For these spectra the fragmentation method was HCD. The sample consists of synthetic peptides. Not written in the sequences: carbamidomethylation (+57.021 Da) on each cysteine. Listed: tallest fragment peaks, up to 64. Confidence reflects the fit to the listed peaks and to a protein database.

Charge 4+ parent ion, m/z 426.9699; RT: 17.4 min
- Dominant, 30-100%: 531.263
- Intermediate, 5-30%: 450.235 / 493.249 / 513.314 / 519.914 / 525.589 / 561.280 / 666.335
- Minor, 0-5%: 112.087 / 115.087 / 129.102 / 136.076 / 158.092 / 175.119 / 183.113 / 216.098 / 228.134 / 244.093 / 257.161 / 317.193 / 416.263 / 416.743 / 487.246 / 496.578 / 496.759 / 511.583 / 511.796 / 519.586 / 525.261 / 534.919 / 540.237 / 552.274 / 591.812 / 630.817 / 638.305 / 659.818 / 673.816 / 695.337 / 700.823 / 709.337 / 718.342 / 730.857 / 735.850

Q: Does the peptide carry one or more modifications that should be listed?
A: No, there is none to report.

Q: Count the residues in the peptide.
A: 14 amino acid residues.

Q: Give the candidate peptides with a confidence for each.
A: INEARECYRPVAAR 0.99

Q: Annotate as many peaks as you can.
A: 175.119 is y1 | 317.193 is y3 | 416.263 is y4 | 513.314 is y5 | 257.161 is y5++ | 416.743 is y7++ | 496.759 is y8++ | 561.280 is y9++ | 450.235 is y11+++ | 493.249 is y12+++ | 531.263 is y13+++ | 228.134 is b2 | 487.246 is b12+++ | 158.092 is y1-NH3 | 552.274 is y9-H2O++ | 630.817 is y10-NH3++ | 666.335 is y11-NH3++ | 730.857 is y12-NH3++ | 216.098 is int NE-CO | 244.093 is int NE | 112.087 is immonium R-NH3 | 136.076 is immonium Y

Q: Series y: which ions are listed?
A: y1, y3, y4, y5, y7, y8, y9, y11, y12 and y13.

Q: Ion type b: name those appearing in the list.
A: b2 and b12.

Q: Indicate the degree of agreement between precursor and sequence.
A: The m/z should be 426.9704 in theory, so the error is -1.2 ppm.